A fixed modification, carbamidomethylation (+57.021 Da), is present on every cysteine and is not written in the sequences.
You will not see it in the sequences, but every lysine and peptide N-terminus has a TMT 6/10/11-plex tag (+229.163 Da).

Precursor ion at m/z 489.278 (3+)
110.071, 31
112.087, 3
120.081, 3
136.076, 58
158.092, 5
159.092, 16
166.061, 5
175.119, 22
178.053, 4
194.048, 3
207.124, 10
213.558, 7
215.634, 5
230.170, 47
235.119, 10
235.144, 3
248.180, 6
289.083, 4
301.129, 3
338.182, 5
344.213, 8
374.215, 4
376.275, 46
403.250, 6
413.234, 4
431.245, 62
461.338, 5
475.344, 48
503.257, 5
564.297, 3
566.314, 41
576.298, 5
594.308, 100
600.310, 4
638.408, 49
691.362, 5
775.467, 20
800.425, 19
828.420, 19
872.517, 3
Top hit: NSYPHYVK (almost certain, 99%)
Molecular formula: C63[13C]8H106N14[15N]2O17 | Calculated mass: 1464.8131 Da | Explained intensity: 84% | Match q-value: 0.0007 | Order taken from the database: none
Marked peaks:
mz,ion
110.071,imm. H
136.076,imm. Y
207.124,internal PH-CO
230.170,cleaved tag
235.119,internal PH
301.129,internal HY
344.213,b1
376.275,y1
403.250,a2
413.234,b2-H2O
431.245,b2
475.344,y2
566.314,a3
576.298,b3-H2O
594.308,b3
638.408,y3
691.362,b4
775.467,y4
800.425,a5
828.420,b5
872.517,y5

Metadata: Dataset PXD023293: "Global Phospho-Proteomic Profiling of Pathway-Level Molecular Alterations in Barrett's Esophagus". Origin (species): Homo sapiens. Experimental condition: material: esophageal biopsy; multiplexed: Barrett's esophagus, paired adjacent normal and non-Barrett's control biopsies. Enzyme used for proteolysis: trypsin. The instrument used was Q Exactive HF-X. Multiply charged fragments may be listed at their singly charged m/z, since the data were charge-deconvoluted.